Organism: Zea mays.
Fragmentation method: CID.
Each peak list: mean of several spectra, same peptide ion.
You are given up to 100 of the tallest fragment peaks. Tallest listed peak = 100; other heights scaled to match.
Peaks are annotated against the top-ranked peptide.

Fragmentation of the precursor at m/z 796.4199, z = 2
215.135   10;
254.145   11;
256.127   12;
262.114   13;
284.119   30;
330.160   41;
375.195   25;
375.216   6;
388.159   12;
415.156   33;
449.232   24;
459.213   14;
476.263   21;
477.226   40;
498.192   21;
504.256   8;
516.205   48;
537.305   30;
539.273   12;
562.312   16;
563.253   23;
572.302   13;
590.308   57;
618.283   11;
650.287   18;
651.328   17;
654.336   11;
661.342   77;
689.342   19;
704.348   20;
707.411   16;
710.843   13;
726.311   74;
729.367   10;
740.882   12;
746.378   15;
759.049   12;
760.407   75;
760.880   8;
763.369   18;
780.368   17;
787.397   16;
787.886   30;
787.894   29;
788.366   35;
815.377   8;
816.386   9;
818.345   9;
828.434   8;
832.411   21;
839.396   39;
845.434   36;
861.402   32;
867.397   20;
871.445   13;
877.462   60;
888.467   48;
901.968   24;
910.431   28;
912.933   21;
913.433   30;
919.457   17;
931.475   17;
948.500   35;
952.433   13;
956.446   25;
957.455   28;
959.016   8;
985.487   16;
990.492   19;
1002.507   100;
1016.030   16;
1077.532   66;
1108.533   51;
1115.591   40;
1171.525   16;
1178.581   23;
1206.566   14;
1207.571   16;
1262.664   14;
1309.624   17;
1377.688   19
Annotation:
  476.263 y4
  661.342 y6 +AN
  760.407 y7 +V
  888.467 y8 +Q
  1115.591 y10 +LN
  1262.664 y11 +F
  1377.688 y12 +D
  689.342 y12²⁺
  215.135 b2 +TL
  330.160 b3 +D
  477.226 b4 +F
  590.308 b5 +L
  704.348 b6 +N
  832.411 b7 +Q
  931.475 b8 +V
  1002.507 b9 +A
  871.445 y8-NH3
  459.213 b4-H2O
  572.302 b5-H2O
  815.377 b7-NH3
  985.487 b9-NH3
  449.232 a4
  562.312 a5
  787.397 precursor-H2O²⁺
  787.894 precursor-NH3²⁺
  375.195 int(FLN)
  787.886 precursor-H2O²⁺ isotope
Potential peptides:
  TLDFLNQVANSLEK [99%]
Explained intensity: 40%; Bond coverage: 9 of 13; Residues whose order the peaks leave open: T1-L2, S11-K14